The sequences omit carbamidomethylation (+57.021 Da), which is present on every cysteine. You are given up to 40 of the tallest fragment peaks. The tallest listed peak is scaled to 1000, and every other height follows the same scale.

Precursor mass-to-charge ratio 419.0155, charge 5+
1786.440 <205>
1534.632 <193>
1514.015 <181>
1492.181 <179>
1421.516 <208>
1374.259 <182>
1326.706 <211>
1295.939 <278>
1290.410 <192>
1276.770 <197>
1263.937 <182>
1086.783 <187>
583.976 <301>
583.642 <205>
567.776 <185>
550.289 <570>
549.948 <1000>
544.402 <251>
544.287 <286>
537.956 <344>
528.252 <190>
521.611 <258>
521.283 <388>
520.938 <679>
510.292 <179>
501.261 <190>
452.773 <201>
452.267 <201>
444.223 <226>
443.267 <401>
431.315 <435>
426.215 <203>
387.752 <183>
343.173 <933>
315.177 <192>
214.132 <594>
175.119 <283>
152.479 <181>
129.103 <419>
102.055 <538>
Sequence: RGETSGRVDDN[+0.9840]EETIKKR
Confidence: 0.75
Other contenders: RGETSGRVDDNEETIKKR isolated at M+1 [0.25]
A deamidated peptide is hard to tell from a heavier isotope of the unmodified one.
Organism: Homo sapiens; Measured neutral mass: 2090.041 Da
Fragment matches for the leading candidate: y1 +R at 175.119, y3 +KK at 431.315, y4 +I at 544.402, y6(2+) +ET at 387.752, y7(2+) +E at 452.267, y13(3+) at 520.938, y14(3+) +S at 549.948, y15(3+) +T at 583.642, b2 +RG at 214.132, b3 +E at 343.173, b4 +T at 444.223, y7-H2O(2+) at 443.267, y8-NH3(2+) at 501.261, b4-H2O at 426.215, b10-H2O(2+) at 528.252, a3 at 315.177, Imm-E at 102.055, y15(3+)+i at 583.976

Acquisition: Species: Homo sapiens. Digested with trypsin. Frag. method: HCD.